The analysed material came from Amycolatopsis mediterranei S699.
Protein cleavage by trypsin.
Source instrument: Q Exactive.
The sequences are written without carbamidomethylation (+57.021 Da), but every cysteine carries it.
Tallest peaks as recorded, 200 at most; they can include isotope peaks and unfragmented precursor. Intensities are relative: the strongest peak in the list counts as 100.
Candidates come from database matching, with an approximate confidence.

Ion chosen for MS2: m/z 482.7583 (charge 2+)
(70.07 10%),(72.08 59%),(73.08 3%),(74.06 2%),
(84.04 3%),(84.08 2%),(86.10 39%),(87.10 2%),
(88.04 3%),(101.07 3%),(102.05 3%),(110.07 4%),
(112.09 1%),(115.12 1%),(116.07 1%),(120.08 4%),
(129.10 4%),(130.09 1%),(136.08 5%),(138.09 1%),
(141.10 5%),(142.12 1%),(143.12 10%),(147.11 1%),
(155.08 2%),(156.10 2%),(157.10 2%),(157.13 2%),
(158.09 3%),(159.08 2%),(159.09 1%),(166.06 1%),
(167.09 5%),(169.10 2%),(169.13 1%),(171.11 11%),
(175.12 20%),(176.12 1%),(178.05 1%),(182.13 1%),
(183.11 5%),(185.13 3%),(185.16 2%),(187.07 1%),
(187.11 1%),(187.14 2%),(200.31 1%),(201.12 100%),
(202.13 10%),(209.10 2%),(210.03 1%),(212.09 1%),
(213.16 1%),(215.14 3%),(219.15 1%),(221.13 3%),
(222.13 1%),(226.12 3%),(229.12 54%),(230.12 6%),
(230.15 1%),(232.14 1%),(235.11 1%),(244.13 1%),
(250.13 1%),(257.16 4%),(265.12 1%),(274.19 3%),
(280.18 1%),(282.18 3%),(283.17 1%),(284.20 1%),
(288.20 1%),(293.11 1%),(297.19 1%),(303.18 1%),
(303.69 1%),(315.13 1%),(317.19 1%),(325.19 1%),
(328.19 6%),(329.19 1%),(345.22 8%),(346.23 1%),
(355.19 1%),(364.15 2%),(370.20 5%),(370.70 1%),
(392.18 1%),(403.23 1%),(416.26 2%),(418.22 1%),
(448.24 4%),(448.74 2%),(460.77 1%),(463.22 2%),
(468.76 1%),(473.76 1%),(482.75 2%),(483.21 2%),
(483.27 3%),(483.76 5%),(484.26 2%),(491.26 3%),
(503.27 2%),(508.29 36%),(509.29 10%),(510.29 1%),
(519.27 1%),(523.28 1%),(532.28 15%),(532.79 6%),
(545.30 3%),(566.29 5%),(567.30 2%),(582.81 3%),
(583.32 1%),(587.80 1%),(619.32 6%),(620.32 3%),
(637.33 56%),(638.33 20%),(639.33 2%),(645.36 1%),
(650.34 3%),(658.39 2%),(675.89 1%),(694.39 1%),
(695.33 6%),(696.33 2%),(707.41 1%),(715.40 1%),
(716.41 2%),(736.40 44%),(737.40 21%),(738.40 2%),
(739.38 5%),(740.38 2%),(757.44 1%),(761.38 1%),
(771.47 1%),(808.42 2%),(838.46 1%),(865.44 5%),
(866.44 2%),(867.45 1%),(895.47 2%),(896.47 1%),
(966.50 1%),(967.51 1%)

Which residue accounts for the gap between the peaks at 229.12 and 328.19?
The separation is 99.07, consistent with valine (V) at residue mass 99.07.

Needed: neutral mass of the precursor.
Neutral mass: 963.502 Da; formula: (m/z − 1.00728) × 2.

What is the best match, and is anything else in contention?
DLVEYAVR
Chance of being right: 99%
Other contenders: none close

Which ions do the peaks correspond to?
imm V = 72.08; imm V isotope = 73.08; imm E-H2O = 84.04; imm L/I = 86.10; imm L/I isotope = 87.10; a1 = 88.04; imm E = 102.05; imm R-NH3 = 112.09; imm Y = 136.08; internal-AV-CO = 143.12; y1-NH3 = 158.09; internal-AV = 171.11; y1 = 175.12; y1 isotope = 176.12; internal-LV-CO = 185.16; a2 = 201.12; a2 isotope = 202.13; internal-LV = 213.16; b2 = 229.12; b2 isotope = 230.12; internal-YA = 235.11; y2-NH3 = 257.16; internal-EY-CO = 265.12; y2 = 274.19; internal-EY = 293.11; b3 = 328.19; b3 isotope = 329.19; y3 = 345.22; y3 isotope = 346.23; internal-EYA = 364.15; internal-VEY = 392.18; internal-VEYA = 463.22; precursor²⁺ = 482.75; y4-NH3 = 491.26; y4 = 508.29; y4 isotope = 509.29; y4 2nd isotope = 510.29; y5-H2O = 619.32; y5-H2O isotope = 620.32; y5 = 637.33; y5 isotope = 638.33; y5 2nd isotope = 639.33; y6 = 736.40; y6 isotope = 737.40; y6 2nd isotope = 738.40